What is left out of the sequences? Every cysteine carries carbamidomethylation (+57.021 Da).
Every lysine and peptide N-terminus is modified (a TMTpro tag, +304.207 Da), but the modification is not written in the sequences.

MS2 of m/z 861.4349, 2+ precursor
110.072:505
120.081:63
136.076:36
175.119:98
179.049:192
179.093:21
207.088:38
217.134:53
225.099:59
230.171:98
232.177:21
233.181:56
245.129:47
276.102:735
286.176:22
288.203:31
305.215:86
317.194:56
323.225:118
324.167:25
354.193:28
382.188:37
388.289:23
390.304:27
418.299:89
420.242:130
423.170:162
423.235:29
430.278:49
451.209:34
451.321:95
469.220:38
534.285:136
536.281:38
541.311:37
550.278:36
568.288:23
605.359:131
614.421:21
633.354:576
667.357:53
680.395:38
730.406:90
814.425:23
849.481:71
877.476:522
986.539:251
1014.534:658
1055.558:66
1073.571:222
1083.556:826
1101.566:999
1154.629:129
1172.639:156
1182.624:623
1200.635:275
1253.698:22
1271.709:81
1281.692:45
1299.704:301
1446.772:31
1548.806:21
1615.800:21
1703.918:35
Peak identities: 110.072 = imm. H, 120.081 = imm. F, 179.049 = y1, 207.088 = int. HS-H2O, 217.134 = int. PF-CO, 225.099 = int. HS, 245.129 = int. PF, 276.102 = y2, 286.176 = int. SVV, 305.215 = cleaved tag, 324.167 = int. HSV, 382.188 = int. PFH, 420.242 = b1, 423.170 = y3, 423.235 = int. HSVV, 469.220 = int. PFHS, 534.285 = b2, 568.288 = int. PFHSV, 605.359 = a3, 633.354 = b3, 667.357 = int. PFHSVV, 730.406 = b4, 849.481 = a5, 877.476 = b5, 986.539 = a6, 1014.534 = b6, 1073.571 = a7, 1083.556 = b7-H2O, 1101.566 = b7, 1172.639 = a8, 1182.624 = b8-H2O, 1200.635 = b8, 1271.709 = a9, 1281.692 = b9-H2O, 1299.704 = b9, 1446.772 = b10
Top hit: DNVPFHSVVFPC
Probability: 99%
Not ruled out: none found
Elemental formula: C73[13C]7H117N17[15N]2O21S
Monoisotopic mass: 1720.8568 Da
Precursor mass error: -0.9 ppm
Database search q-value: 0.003
Protein match: Methionine--tRNA ligase, cytoplasmic (MARS, A0A9F2PLK3)
Specificity: one end was not made by the enzyme
Residues the ladder does not order: none

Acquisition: Derived from Python bivittatus. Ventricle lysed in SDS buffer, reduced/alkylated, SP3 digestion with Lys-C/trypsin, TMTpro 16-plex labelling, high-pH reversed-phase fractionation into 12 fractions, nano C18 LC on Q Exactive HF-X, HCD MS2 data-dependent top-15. Experimental condition: material: heart ventricle tissue; mixed: pooled feeding timepoints (TMT multiplex). The proteins were cleaved with trypsin. Acquisition was done on Q Exactive HF-X. Fragment peaks have been charge-reduced to 1+ wherever their charge could be determined.